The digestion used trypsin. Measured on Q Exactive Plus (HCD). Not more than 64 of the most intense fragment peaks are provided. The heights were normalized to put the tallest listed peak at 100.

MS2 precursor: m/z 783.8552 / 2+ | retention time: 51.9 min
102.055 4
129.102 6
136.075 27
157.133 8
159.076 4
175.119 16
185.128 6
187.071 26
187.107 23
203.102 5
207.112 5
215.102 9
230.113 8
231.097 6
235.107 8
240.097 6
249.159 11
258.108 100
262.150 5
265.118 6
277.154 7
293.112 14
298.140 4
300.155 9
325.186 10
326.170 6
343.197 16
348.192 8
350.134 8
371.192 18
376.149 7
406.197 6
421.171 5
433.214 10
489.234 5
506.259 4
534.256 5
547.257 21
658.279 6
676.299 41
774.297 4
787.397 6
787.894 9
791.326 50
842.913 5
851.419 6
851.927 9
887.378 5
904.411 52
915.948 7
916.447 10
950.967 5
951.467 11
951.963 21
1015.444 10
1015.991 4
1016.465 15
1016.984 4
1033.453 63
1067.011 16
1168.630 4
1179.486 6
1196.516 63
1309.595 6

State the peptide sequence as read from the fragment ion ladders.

Given a precursor m/z of 783.8552 and a charge of 2+, the neutral mass equals 1565.696 Da.

Beginning at water plus a proton (19.018), read the y ions from the C-terminus:
y1 175.119: +156.101 = R
y2 262.150: +87.031 = S
y4 433.214: +171.064 = a gap that could be G + N
y5 547.257: +114.043 = N
y6 676.299: +129.042 = E
y7 791.326: +115.027 = D
y8 904.411: +113.085 = L/I
y9 1033.453: +129.042 = E
y10 1196.516: +163.063 = Y
y11 1309.595: +113.079 = L/I
Taking the last y ion from MH+ leaves 257.11 = a gap that could be A + W, or E + Q

Take a proton (1.007) as the start and read the b series from the N-terminus:
b? 187.071: +186.064 = a gap that could be W, or A + D, or E + G
b? 258.108: +71.037 = A
b? 371.192: +113.084 = L/I
b? 534.256: +163.064 = Y

Together the steps give [186.064]ALYELDEN[171.064]SR, with each open stretch written as its mass. Leu and Ile weigh the same, so both are written L.

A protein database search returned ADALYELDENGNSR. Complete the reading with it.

186.064: AD, 186.064 by calculation
171.064: GN, 171.064 by calculation
The peptide's calculated mass is 1565.696 Da.

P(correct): 99%
Peak identities: immonium E 102.055 | immonium Y 136.075 | internal AL-CO 157.133 | a2 159.076 | y1 175.119 | internal AL 185.128 | b2 187.071 | a3 230.113 | b3-H2O 240.097 | internal LY-CO 249.159 | b3 258.108 | y2 262.150 | internal YE-CO 265.118 | internal LY 277.154 | internal YE 293.112 | internal DAL 300.155 | a4 343.197 | internal ALY 348.192 | b4 371.192 | internal LYE 406.197 | y4 433.214 | a5 506.259 | b5 534.256 | y5 547.257 | y6 676.299 | y7-NH3 774.297 | y7 791.326 | y8-NH3 887.378 | y8 904.411 | y9-H2O 1015.444 | y9 1033.453 | y10-NH3 1179.486 | y10 1196.516 | y11 1309.595